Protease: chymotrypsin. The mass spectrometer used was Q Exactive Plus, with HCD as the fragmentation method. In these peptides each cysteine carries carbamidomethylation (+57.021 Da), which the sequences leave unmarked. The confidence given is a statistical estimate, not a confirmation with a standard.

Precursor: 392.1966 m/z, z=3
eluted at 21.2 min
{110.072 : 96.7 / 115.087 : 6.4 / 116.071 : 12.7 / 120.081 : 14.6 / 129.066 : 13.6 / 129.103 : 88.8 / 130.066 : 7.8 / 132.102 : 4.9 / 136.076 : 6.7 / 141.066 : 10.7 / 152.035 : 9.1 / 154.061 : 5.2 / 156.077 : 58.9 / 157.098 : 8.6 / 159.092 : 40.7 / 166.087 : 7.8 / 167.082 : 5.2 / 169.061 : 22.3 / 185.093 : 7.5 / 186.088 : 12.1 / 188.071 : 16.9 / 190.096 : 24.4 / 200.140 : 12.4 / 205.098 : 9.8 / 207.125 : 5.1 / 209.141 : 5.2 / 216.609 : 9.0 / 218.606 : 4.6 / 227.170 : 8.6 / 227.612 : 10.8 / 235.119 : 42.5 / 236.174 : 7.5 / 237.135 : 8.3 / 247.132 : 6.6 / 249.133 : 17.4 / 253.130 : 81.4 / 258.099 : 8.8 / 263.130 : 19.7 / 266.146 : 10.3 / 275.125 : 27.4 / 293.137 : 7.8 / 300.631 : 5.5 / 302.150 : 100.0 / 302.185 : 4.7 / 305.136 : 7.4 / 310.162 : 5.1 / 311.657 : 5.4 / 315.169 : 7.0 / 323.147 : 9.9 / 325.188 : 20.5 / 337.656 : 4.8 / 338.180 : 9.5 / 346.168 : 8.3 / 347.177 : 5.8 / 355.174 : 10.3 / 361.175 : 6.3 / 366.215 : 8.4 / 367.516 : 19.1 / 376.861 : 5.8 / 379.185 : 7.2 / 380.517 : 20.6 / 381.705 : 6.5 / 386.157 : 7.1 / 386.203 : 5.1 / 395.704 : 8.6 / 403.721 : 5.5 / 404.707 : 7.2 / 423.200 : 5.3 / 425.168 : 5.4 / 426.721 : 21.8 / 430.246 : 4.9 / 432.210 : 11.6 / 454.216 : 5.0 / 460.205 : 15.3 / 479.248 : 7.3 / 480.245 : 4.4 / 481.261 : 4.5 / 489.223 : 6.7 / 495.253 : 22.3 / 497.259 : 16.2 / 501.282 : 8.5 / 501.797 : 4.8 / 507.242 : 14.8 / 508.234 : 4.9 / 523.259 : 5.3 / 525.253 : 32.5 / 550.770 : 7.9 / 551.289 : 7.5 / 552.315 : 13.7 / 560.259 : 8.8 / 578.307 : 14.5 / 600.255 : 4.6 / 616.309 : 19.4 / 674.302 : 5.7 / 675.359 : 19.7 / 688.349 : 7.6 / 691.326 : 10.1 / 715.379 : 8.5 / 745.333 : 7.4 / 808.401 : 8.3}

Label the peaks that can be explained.
302.150 (y2); 110.072 (imm. H); 159.092 (imm. W); 169.061 (b2-NH3); 495.253 (y8 2+); 426.721 (y7 2+); 616.309 (y5); 460.205 (b4); 186.088 (b2); 432.210 (a4); 323.147 (b3); 205.098 (y1); 715.379 (y6); 501.282 (y4); 550.770 (y9-NH3 2+); 745.333 (b7); 305.136 (b3-H2O); 315.169 (DAK internal); 489.223 (HHVD internal); 674.302 (b6); 423.200 (HVDA internal); 430.246 (y3); 337.656 (b6 2+)

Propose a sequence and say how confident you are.
GQHHVDAKPW
How sure: confident, 99%